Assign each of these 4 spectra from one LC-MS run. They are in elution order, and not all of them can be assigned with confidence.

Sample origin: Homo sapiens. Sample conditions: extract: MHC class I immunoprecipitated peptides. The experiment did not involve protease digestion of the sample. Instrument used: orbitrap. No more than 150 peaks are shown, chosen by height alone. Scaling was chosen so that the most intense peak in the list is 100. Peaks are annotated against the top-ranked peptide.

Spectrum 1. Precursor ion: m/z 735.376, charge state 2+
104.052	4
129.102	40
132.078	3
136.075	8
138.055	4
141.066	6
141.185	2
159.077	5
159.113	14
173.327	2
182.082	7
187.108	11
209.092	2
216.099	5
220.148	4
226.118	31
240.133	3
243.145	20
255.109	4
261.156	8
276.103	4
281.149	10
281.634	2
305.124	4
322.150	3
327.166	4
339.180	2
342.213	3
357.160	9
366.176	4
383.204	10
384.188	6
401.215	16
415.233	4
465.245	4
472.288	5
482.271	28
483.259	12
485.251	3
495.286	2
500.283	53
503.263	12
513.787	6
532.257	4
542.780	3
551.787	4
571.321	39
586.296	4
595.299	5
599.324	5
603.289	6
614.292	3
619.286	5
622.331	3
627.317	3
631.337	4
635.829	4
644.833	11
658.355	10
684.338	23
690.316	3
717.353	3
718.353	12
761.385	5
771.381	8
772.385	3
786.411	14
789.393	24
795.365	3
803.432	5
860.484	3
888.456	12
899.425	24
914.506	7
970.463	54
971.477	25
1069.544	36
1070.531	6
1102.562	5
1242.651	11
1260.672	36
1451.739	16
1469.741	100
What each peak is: 182.082 (y1 +Y), 281.149 (y2 +V), 684.338 (y6), 899.425 (y8 +SQ), 970.463 (y9 +A), 1069.544 (y10 +V), 599.324 (y11++ +K), 159.077 (b2 +GT), 401.215 (b4 +NK), 500.283 (b5 +V), 571.321 (b6 +A), 658.355 (b7 +S), 786.411 (b8 +Q), 914.506 (b9 +K), 1102.562 (b11 +GM), 551.787 (b11++), 595.299 (b12++ +S), 644.833 (b13++ +V), 795.365 (y7-NH3), 141.066 (b2-H2O), 255.109 (b3-H2O), 383.204 (b4-H2O), 384.188 (b4-NH3), 482.271 (b5-H2O), 483.259 (b5-NH3), 542.780 (b11-H2O++), 586.296 (b12-H2O++), 635.829 (b13-H2O++), 472.288 (a5), 1469.741 (parent), 159.113 (internal-SV-CO), 187.108 (internal-SV), 216.099 (internal-TN), 243.145 (internal-NK), 276.103 (internal-GMS), 342.213 (internal-NKV), 415.233 (internal-ASQK), 104.052 (imm M), 136.075 (imm Y)
Peptide call: GTNKVASQKGMSVY
Est. probability: 99%
Chemical formula: C62H104N18O21S
Intensity explained: 62%
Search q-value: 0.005
Order taken from the database: G1-T2, G10-M11

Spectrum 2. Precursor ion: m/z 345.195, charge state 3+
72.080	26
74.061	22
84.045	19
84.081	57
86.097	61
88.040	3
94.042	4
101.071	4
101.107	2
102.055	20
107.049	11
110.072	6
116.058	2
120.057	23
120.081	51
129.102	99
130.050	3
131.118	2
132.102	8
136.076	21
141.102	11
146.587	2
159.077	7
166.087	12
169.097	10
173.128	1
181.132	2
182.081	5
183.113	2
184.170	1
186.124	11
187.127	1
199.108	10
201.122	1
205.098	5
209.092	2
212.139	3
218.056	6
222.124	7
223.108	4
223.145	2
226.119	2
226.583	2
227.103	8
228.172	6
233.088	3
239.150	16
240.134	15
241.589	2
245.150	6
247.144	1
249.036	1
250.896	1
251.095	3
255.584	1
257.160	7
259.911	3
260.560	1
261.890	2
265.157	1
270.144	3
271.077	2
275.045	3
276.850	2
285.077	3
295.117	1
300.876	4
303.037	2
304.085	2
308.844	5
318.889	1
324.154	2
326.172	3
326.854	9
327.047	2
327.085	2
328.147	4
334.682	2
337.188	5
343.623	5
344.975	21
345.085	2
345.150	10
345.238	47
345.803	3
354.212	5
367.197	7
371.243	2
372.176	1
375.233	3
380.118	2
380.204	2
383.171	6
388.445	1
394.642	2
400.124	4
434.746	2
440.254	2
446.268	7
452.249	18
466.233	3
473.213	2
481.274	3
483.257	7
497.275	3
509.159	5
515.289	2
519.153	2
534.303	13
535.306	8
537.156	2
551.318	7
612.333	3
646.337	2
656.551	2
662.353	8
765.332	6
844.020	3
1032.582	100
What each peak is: 166.087 (y1 +F), 223.108 (y2 +G), 324.154 (y3 +T), 452.249 (y4 +K), 551.318 (y5 +V), 257.160 (b2 +KQ), 354.212 (b3 +P), 483.257 (b4 +E), 434.746 (b8++), 205.098 (y2-H2O), 662.353 (y6-H2O), 380.204 (y7-H2O++), 239.150 (b2-H2O), 240.134 (b2-NH3), 120.081 (b2-H2O++), 337.188 (b3-NH3), 169.097 (b3-NH3++), 466.233 (b4-NH3), 101.107 (a1), 326.172 (internal-PEV), 612.333 (internal-PEVKTG), 72.080 (imm V), 74.061 (imm T), 84.045 (imm E-H2O), 84.081 (imm K-NH3), 101.071 (imm Q), 102.055 (imm E)
Peptide call: KQPEVKTGF
Est. probability: 99%
Chemical formula: C47H76N12O14
Intensity explained: 33%
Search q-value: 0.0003
Order taken from the database: K1-Q2

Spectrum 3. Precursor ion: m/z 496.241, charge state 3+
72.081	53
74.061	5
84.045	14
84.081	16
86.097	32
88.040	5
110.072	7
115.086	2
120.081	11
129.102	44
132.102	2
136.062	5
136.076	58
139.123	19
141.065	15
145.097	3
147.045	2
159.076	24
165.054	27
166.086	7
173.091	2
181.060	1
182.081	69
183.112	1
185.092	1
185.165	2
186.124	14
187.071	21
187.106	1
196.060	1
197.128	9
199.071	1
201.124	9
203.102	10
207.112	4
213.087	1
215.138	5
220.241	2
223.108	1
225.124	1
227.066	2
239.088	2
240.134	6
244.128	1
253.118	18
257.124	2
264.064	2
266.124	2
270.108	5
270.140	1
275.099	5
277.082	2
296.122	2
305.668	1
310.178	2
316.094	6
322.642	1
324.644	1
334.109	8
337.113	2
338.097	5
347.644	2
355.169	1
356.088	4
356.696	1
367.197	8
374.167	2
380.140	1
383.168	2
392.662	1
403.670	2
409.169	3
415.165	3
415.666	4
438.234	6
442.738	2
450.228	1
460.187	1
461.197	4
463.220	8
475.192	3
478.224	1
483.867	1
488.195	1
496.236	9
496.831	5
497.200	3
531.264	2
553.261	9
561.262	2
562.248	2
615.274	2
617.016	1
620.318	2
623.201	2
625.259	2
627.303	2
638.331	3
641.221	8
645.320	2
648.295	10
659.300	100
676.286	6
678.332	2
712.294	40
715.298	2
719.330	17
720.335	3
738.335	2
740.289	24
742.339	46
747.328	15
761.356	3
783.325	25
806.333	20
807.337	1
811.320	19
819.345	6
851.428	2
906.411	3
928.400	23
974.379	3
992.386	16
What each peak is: none
Peptide call: no peptide assigned

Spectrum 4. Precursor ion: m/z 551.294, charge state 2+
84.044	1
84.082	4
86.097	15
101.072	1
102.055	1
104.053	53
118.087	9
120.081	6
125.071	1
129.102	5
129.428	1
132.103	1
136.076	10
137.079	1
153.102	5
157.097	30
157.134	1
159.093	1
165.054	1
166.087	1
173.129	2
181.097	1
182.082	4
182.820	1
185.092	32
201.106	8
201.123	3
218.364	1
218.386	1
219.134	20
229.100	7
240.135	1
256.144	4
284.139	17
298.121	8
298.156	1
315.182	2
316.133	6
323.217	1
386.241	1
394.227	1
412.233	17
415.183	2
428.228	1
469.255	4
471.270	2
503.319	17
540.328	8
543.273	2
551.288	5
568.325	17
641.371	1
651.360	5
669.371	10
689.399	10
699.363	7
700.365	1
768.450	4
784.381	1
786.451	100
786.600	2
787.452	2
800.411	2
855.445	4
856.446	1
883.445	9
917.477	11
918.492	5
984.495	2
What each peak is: 118.087 (y1 +V), 219.134 (y2 +T), 503.319 (y5 +KGV), 689.399 (y6 +W), 786.451 (y7 +P), 185.092 (b2 +SP), 316.133 (b3 +M), 784.381 (b7), 883.445 (b8 +V), 984.495 (b9 +T), 201.123 (y2-H2O), 298.121 (b3-H2O), 157.097 (a2), 551.288 (parent++), 201.106 (internal-PM-CO), 229.100 (internal-PM), 256.144 (internal-PW-CO), 284.139 (internal-PW), 315.182 (internal-WK), 386.241 (internal-KGVT), 412.233 (internal-PWK), 415.183 (internal-MPW), 469.255 (internal-PWKG), 471.270 (internal-WKGV), 543.273 (internal-MPWK), 568.325 (internal-PWKGV), 669.371 (internal-PWKGVT), 84.082 (imm K-NH3), 104.053 (imm M), 159.093 (imm W), 787.452 (y7 13C)
Peptide call: SPMPWKGVTV
Est. probability: 99%
Chemical formula: C51H80N12O13S
Intensity explained: 78%
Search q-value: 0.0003
Order taken from the database: S1-P2, K6-G7